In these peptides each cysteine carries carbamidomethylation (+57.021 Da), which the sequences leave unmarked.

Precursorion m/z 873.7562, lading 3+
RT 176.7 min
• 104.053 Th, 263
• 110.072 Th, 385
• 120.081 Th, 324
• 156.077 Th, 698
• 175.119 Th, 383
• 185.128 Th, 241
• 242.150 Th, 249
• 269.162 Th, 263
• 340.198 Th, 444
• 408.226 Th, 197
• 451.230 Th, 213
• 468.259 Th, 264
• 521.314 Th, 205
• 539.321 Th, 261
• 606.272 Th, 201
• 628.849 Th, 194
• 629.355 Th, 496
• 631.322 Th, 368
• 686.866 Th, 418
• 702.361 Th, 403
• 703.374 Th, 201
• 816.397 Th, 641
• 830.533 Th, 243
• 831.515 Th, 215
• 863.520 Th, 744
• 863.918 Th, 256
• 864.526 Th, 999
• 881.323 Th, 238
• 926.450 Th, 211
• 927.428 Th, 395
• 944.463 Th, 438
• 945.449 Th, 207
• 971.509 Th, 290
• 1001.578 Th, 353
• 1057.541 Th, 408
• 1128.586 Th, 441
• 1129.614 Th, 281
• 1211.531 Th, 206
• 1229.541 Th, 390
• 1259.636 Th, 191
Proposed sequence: GPSIALDTACSSSLMALQNAYQAIH (0.99)
Chemical formula: C111H179N31O38S2 | Calculated monoisotopic mass: 2618.2469 Da | Precursor error: -0.0 ppm | Explained intensity: 56% | Source protein: Fatty acid synthase (FASN, P49327) | Measured neutral mass: 2618.247 Da | Residues the ladder does not order: G1-L6, D7-S13
Peak labels:
• 104.053 Th, 263 [imm M]
• 110.072 Th, 385 [imm H]
• 120.081 Th, 324 [none]
• 156.077 Th, 698 [y1]
• 175.119 Th, 383 [none]
• 185.128 Th, 241 [internal-IA]
• 242.150 Th, 249 [internal-LQ]
• 269.162 Th, 263 [y2]
• 340.198 Th, 444 [y3]
• 408.226 Th, 197 [b5-H2O]
• 451.230 Th, 213 [y4-NH3]
• 468.259 Th, 264 [y4]
• 521.314 Th, 205 [b6-H2O]
• 539.321 Th, 261 [b6]
• 606.272 Th, 201 [none]
• 628.849 Th, 194 [none]
• 629.355 Th, 496 [none]
• 631.322 Th, 368 [y5]
• 686.866 Th, 418 [y12(2+)]
• 702.361 Th, 403 [y6]
• 703.374 Th, 201 [none]
• 816.397 Th, 641 [y7]
• 830.533 Th, 243 [none]
• 831.515 Th, 215 [none]
• 863.520 Th, 744 [none]
• 863.918 Th, 256 [none]
• 864.526 Th, 999 [none]
• 881.323 Th, 238 [none]
• 926.450 Th, 211 [none]
• 927.428 Th, 395 [y8-NH3]
• 944.463 Th, 438 [y8]
• 945.449 Th, 207 [none]
• 971.509 Th, 290 [none]
• 1001.578 Th, 353 [none]
• 1057.541 Th, 408 [y9]
• 1128.586 Th, 441 [y10]
• 1129.614 Th, 281 [none]
• 1211.531 Th, 206 [none]
• 1229.541 Th, 390 [b13-H2O]
• 1259.636 Th, 191 [y11]

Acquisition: The sample material stems from Homo sapiens. Sample conditions: material: prostate tissue, FFPE radical prostatectomy; extract: whole cell protein extract, FASP digest; method: super-SILAC spike-in, SAX fractionation, Q Exactive. Fragmentation = HCD.